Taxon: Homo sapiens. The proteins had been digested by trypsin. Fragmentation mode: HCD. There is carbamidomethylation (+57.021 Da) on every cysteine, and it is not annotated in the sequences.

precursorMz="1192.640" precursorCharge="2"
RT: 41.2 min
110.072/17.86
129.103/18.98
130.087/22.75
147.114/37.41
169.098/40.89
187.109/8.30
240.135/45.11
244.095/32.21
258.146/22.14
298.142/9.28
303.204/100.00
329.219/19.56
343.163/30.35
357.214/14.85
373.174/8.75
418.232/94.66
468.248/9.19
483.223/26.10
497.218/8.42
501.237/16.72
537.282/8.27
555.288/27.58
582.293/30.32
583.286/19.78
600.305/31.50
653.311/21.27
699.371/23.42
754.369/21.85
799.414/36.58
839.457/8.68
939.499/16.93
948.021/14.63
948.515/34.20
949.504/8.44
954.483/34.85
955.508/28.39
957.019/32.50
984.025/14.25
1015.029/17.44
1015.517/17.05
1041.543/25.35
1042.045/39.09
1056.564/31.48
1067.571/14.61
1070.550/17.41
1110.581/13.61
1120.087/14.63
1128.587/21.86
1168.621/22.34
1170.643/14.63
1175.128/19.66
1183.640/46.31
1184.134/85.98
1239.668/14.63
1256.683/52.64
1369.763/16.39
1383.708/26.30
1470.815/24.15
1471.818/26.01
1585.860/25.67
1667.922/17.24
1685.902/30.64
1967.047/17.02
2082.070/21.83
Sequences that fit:
  VSAVDQVSQTISLTRPFHN(deam)GVK (prob. 0.99)
Monoisotopic mass: 2383.2496 Da
Intensity explained: 79%
Backbone bonds with an ion: 16 of 21
Species: Homo sapiens
Neutral mass: 2383.265 Da
What each peak is: 303.204: y3; 418.232: y4; 1184.134: precursor-NH3^2; 1256.683: y11; 1183.640: precursor-H2O^2; 240.135: b3-H2O; 169.098: b2-H2O; 1042.045: b19^2 isotope; 147.114: y1; 799.414: y7; 948.515: y17-NH3^2; 957.019: y17^2; 244.095: internal-DQ; 600.305: b6; 1056.564: y9; 1685.902: y15; 343.163: internal-VDQ; 582.293: b6-H2O; 955.508: y8; 555.288: y5; 1471.818: y13 isotope; 1585.860: b15; 1041.543: b19^2; 1470.815: y13; 699.371: b7; 130.087: y1-NH3; 258.146: b3; 1128.587: b11; 2082.070: b19; 653.311: internal-PFHN(deam)GV; 329.219: a4; 129.103: y1-H2O; 110.072: Imm-H; 1015.517: b10; 1967.047: b18; 1369.763: y12; 357.214: b4; 948.021: y17-H2O^2; 984.025: b18^2; 1110.581: b11-H2O; 373.174: internal-SAVD; 497.218: internal-PFHN(deam); 187.109: b2